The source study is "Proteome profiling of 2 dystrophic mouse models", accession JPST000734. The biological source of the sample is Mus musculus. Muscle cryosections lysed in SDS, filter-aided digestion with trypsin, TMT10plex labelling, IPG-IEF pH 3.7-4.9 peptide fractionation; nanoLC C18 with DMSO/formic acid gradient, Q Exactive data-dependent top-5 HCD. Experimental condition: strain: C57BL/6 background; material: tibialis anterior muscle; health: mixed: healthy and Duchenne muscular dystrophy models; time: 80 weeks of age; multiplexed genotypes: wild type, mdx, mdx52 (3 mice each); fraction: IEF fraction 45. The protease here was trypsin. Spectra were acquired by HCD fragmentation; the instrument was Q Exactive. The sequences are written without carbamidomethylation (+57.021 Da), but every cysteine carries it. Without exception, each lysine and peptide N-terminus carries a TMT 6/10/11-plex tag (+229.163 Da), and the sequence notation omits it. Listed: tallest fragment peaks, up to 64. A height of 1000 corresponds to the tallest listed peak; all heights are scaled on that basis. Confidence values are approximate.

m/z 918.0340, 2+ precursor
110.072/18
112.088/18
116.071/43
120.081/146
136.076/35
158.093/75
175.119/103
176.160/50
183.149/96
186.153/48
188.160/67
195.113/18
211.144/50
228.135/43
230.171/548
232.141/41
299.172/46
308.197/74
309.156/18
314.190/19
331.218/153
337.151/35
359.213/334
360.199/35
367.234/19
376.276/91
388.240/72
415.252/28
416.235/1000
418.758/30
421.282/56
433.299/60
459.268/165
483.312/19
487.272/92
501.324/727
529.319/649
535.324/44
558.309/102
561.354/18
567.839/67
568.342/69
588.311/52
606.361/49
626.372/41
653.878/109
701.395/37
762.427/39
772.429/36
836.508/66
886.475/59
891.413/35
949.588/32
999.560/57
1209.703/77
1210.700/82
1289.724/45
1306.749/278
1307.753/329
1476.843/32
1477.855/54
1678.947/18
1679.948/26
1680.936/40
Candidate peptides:
1. EGLPPILNALEVQGR [99%]
Calculated monoisotopic mass: 1834.0515 Da
Precursor mass error: +1.0 ppm
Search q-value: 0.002
Taxon: Mus musculus
Cleavage: one end was not made by the enzyme
What each peak is:
112.088 imm. R-NH3
158.093 y_1-NH3
175.119 y_1
183.149 LP-CO internal
195.113 PP internal
211.144 LP internal
228.135 LN internal
230.171 cleaved tag
232.141 y_2
299.172 LNA internal
308.197 LPP internal
331.218 a_1
359.213 b_1
360.199 y_3
388.240 a_2
416.235 b_2
421.282 LPPI internal
459.268 y_4
501.324 a_3
529.319 b_3
535.324 PPILN internal
588.311 y_5
606.361 PPILNA internal
626.372 b_4
653.878 y_12^2+
701.395 y_6
772.429 y_7
836.508 b_6
886.475 y_8
949.588 b_7
999.560 y_9
1209.703 y_11
1210.700 y_11 isotope
1289.724 y_12-NH3
1306.749 y_12
1307.753 y_12 isotope
1476.843 y_14
1477.855 y_14 isotope